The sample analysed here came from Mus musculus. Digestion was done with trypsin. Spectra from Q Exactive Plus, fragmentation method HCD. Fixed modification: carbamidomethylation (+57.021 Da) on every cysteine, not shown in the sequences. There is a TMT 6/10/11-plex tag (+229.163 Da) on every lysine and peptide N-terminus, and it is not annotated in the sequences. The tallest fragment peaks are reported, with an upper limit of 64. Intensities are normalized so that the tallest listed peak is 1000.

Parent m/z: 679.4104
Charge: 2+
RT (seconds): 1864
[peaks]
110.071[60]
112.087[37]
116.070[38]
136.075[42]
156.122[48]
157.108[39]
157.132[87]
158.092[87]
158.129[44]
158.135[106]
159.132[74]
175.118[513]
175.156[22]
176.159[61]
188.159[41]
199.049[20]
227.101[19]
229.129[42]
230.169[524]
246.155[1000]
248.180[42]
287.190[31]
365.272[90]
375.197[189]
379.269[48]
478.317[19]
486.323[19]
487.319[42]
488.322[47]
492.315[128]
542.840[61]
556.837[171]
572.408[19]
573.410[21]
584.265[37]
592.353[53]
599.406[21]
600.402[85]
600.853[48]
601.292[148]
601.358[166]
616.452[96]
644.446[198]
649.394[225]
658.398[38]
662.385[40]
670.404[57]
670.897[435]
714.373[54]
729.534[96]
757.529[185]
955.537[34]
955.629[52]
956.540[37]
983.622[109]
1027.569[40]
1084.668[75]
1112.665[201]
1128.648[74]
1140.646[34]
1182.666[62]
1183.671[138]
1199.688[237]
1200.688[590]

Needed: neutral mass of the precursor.
That works out to 1356.806 Da: (m/z − 1.00728) × 2.

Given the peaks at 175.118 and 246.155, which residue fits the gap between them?
That is a gap of 71.037, so it matches alanine (A) (residue mass 71.037).

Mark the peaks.
y1 +R (175.118); y2 +A (246.155); y3 +E (375.197); y5 +PE (601.292); y6 +L (714.373); b1 +G (287.190); b2 +K (644.446); b3 +L (757.529); b5 +PE (983.622); b5^2+ (492.315); b6 +E (1112.665); b6^2+ (556.837); b7^2+ +A (592.353); y1-18 (157.108); y1-17 (158.092); y2-17 (229.129); y5-17 (584.265); a2 (616.452); a3 (729.534); a5 (955.629); a6 (1084.668); precursor-18^2+ (670.404); precursor-17^2+ (670.897); internal-PE (227.101); immonium R-17 (112.087); tag ion (230.169)

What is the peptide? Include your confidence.
1. GKLPEEAR - 99%

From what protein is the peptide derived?
Glucose-6-phosphate isomerase (Gpi, P06745), residues 439 to 446; the same sequence is also encoded elsewhere (other genes: 1).

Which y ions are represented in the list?
y1, y2, y3, y5 and y6.